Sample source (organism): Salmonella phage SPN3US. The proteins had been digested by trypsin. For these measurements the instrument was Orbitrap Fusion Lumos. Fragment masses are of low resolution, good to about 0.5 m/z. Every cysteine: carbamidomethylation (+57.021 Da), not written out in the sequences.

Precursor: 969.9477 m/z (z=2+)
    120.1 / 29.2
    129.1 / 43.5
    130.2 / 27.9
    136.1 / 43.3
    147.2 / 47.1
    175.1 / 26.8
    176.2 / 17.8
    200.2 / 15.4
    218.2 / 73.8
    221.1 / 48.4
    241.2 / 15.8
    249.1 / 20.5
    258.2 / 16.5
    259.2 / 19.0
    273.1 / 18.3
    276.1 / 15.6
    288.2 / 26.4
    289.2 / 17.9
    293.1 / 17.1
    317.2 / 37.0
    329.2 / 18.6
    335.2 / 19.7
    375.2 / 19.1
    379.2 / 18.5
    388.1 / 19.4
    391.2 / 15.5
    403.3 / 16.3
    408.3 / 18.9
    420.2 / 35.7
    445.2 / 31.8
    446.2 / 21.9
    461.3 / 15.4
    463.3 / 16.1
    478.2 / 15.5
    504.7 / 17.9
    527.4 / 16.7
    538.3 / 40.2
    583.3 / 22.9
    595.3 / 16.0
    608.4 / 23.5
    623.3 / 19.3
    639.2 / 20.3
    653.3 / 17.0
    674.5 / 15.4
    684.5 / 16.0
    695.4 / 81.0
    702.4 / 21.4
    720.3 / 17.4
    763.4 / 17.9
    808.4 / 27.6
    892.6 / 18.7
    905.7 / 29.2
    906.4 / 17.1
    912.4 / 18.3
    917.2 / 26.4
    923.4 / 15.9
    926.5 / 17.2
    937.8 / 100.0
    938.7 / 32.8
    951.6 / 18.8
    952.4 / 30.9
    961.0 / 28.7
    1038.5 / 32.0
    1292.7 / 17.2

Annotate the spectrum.
y1 147.2; y2 218.2; y3 317.2; y4 445.2; y5 608.4; y6 695.4; y7 808.4; y9 1038.5; b2 249.1; b4 420.2; b5 583.3; y1-H2O 129.1; y2-H2O 200.2; b3-H2O 288.2; b4-NH3 403.3; b6-NH3 623.3; a2 221.1; p-H2O++ 961.0; imm. Y 136.1

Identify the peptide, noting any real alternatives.
FTGNYGNM[+15.9949]TEISYQVAK
ID confidence: 0.99

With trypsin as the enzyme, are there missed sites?
Missed sites: 0.

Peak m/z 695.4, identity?
m/z 695.4 is assigned as y6, that is, the last 6 residues (SYQVAK), charge 1+.

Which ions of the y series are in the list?
y1, y2, y3, y4, y5, y6, y7 and y9.